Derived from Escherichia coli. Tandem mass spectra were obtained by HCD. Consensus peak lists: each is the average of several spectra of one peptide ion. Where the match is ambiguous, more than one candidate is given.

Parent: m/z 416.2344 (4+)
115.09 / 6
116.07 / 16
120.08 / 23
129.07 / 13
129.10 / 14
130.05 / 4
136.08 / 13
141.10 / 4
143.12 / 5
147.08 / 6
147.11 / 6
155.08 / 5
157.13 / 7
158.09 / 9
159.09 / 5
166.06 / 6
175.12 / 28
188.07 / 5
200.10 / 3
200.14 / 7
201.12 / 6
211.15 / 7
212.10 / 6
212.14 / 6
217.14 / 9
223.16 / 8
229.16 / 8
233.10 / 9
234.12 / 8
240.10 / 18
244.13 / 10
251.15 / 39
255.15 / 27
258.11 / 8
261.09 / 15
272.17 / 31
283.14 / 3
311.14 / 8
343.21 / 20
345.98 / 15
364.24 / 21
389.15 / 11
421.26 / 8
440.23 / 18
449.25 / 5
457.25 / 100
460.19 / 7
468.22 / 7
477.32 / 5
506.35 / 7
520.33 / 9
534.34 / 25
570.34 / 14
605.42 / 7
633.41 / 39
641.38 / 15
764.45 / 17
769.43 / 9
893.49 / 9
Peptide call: LHILGVMEQAINAPR
How sure: firm
Chemical formula: C73H124N22O20S | Matched intensity: 68% | Order not fixed by the main ion series: L1-H2
Matched peaks: y1-17 at 158.09, y1 at 175.12, internal-QA at 200.10, a2 at 223.16, internal-ME-28 at 233.10, internal-EQ-18 at 240.10, b2 at 251.15, y2-17 at 255.15, internal-EQ at 258.11, internal-ME at 261.09, y2 at 272.17, internal-NAP at 283.14, y3 at 343.21, b3 at 364.24, internal-MEQ at 389.15, internal-HILG at 421.26, y4-17 at 440.23, y4 at 457.25, internal-MEQA at 460.19, b4 at 477.32, a5 at 506.35, b5 at 534.34, y5 at 570.34, a6 at 605.42, b6 at 633.41, y6 at 641.38, b7 at 764.45, y7 at 769.43, b8 at 893.49